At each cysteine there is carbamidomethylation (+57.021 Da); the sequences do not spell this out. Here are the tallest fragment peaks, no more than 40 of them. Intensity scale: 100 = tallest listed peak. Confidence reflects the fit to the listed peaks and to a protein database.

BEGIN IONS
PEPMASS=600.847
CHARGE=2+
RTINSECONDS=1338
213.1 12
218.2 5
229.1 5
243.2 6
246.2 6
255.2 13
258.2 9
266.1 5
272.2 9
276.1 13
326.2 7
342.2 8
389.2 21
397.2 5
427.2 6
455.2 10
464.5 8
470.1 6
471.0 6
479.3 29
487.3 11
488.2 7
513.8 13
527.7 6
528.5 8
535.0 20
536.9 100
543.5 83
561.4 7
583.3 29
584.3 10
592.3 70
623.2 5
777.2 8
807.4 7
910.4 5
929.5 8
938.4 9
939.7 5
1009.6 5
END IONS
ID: DRVIRPSMVK
How sure: 99%
Could also be: none
Modified residues: none; Formula: C51H93N17O14S; Share of listed intensity explained: 37%; Protein: Protein GrpE (grpE, P15874); Protein positions: 175-184; Organism: Bacillus subtilis; Measured neutral mass: 1199.679 Da; Order taken from the database: V3-R5, S7-M8, V9-K10
Peak assignments:
* 543.5 = y9^2+
* 592.3 = parent-H2O^2+
* 255.2 = b2-NH3
* 272.2 = b2
* 938.4 = b8-NH3
* 464.5 = y4
* 929.5 = y8
* 561.4 = y5
* 807.4 = b7-NH3
* 246.2 = y2
* 229.1 = y2-NH3

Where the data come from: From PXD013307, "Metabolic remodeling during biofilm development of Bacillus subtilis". Organism(s): Bacillus subtilis subsp. subtilis NCIB 3610 = ATCC 6051 = DSM 10. Conditions of this sample: strain: NCIB 3610; material: pellicle biofilm cells; time: 28 h. The protease here was trypsin. The technique used to fragment the peptides was HCD. Fragment m/z values are accurate only to about 0.5.